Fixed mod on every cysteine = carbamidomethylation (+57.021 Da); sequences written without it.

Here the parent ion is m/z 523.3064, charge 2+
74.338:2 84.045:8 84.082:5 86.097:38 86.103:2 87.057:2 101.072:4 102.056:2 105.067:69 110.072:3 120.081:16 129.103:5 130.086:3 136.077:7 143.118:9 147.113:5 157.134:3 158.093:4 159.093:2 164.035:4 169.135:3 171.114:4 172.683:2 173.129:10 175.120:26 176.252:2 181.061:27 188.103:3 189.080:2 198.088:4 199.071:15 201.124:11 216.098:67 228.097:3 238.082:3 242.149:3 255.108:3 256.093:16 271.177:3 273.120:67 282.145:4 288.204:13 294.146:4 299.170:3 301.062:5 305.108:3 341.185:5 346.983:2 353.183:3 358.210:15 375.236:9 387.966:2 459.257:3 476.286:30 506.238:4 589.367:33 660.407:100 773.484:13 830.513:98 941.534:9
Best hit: SQGIALTSLR
Probability: 0.99
Could also be: none in contention
PTMs: none
Error: +5.2 ppm
Matched intensity: 75%
Cleavages seen: 8 of 9
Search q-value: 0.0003
From protein: D-xylose 1-dehydrogenase (NADP(+), D-xylono-1,5-lactone-forming) (SMACR_02411, A0A8S8ZI70)
Neutral mass: 1044.598 Da
Order not fixed by the main ion series: S1-Q2
Matched peaks: 84.045 [imm(Q-17)], 86.097 [imm(L/I)], 101.072 [imm(Q)], 143.118 [internal-GI-28], 158.093 [y1-17], 171.114 [internal-GI], 173.129 [internal-SL-28], 175.120 [y1], 188.103 [a2], 198.088 [b2-18], 199.071 [b2-17], 201.124 [internal-SL], 216.098 [b2], 242.149 [internal-GIA], 255.108 [b3-18], 256.093 [b3-17], 271.177 [y2-17], 273.120 [b3], 288.204 [y2], 299.170 [internal-QGI], 358.210 [y3-17], 375.236 [y3], 459.257 [y4-17], 476.286 [y4], 589.367 [y5], 660.407 [y6], 773.484 [y7], 830.513 [y8], 941.534 [y9-17]

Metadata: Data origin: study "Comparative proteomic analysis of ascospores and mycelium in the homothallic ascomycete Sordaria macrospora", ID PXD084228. Taxonomy: Sordaria macrospora. The sample: genotype: wild type; medium: SWG medium. The peptides result from digestion with trypsin. The instrument was Q Exactive HF, and the fragmentation method was HCD.